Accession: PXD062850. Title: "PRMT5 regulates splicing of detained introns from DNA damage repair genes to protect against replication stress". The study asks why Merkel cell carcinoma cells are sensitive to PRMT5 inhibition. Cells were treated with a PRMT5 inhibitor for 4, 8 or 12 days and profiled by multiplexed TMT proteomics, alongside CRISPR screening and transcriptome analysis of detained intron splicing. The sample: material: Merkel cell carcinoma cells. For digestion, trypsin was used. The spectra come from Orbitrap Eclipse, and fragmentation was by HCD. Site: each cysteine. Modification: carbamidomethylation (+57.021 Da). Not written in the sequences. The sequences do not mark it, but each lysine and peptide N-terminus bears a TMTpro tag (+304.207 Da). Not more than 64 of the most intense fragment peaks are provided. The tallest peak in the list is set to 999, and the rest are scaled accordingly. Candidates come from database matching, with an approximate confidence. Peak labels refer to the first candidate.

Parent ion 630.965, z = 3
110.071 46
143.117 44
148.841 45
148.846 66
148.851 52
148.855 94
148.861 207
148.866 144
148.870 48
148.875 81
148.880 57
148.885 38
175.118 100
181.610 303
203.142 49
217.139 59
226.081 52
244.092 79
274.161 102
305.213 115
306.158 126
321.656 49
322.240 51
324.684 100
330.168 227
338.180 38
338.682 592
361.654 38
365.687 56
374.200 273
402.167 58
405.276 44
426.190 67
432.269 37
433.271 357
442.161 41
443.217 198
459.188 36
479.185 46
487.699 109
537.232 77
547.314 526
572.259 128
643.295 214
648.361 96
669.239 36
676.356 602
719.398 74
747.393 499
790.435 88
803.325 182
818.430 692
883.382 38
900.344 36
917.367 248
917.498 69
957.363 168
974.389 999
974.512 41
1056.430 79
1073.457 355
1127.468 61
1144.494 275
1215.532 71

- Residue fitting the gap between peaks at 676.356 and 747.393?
  Taking the difference yields 71.037, in agreement with alanine (A), residue mass 71.037.

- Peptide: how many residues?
  A total of 14 residues.

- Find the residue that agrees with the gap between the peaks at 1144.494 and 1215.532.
  A gap of 71.038 fits alanine (A), residue mass 71.037.

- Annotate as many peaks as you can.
  974.39 y(8)+; 818.43 b(5)+; 676.36 b(3)+; 547.31 b(2)+; 747.39 b(4)+; 433.27 b(1)+; 1073.46 y(9)+; 1144.49 y(10)+; 917.37 y(7)+; 643.30 y(5)+; 443.22 y(3)+; 803.33 y(6)+; 957.36 y(8)-NH3+; 572.26 y(4)+; 306.16 y(2)+; 305.21 tag ion; 487.70 y(8)++; 175.12 y(1)+; 648.36 a(3)+; 790.44 a(5)+; 244.09 internal NE; 1056.43 y(9)-NH3+; 537.23 y(9)++; 719.40 a(4)+; 1215.53 y(11)+; 917.50 b(6)+; 426.19 y(3)-NH3+; 1127.47 y(10)-NH3+; 402.17 y(6)++; 226.08 internal NE-H2O; 110.07 imm(H); 479.19 y(8)-NH3++; 405.28 a(1)+; 974.51 b(7)+; 459.19 y(7)++; 900.34 y(7)-NH3+

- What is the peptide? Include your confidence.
  1. QNEAAVGNCAEHMR (secure, 99%)

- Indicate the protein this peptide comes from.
  Coiled-coil-helix-coiled-coil-helix domain-containing protein 5 (CHCHD5, Q9BSY4), residues 71 to 84.

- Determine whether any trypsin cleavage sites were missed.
  The peptide contains none.

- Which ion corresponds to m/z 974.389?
  m/z 974.389 is labelled y(8)+, which refers to the last 8 residues (GNCAEHMR), charge 1+.

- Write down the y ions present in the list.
  y1, y2, y3, y4, y5, y6, y7, y8, y9, y10 and y11.